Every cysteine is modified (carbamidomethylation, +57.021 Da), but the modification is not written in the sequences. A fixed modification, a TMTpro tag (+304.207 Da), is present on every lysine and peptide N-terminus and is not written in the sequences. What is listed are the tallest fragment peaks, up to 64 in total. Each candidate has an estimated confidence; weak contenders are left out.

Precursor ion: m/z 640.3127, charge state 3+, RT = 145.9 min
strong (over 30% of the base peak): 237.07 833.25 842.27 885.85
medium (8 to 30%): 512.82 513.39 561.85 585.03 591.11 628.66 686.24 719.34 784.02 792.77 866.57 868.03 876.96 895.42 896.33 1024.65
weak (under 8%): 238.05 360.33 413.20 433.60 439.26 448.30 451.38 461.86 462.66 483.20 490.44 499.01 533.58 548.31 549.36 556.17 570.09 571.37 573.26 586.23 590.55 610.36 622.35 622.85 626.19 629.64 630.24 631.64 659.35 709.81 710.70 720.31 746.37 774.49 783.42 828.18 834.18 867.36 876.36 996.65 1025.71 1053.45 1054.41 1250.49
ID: DIWFGTPEGEFVSM (99%)
Mods: only the fixed ones
Monoisotopic mass: 1917.9143 Da
Share of listed intensity explained: 59%
Cleavages seen: 7 of 13
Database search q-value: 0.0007
From protein: Malate dehydrogenase, cytoplasmic (Mdh1, P14152)
Location: 256-269
Taxon: Mus musculus
Order not shown by the fragments: D1-W3, G5-T6, P7-E10
What each peak is: y2 at 237.07, y4 at 483.20, y8 at 895.42, y10 at 1053.45, b3 at 719.34, b4 at 866.57, b6 at 1024.65, b6^2 at 512.82, b11^2 at 792.77, b12^2 at 842.27, b13^2 at 885.85, b12-H2O^2 at 833.25, b3 13C at 720.31, y8 13C at 896.33, b6 13C at 1025.71, y10 13C at 1054.41

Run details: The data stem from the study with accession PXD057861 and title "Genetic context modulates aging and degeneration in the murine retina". Material from Mus musculus was analysed. Sample conditions: material: retina; mixed conditions: nine mouse strains at 4, 12 and 18 months, both sexes, plus pooled carrier channel. The protein sample was treated with trypsin for digestion. Instrument: Orbitrap Eclipse, CID. Fragments were measured at unit resolution, so match them within 0.5 m/z.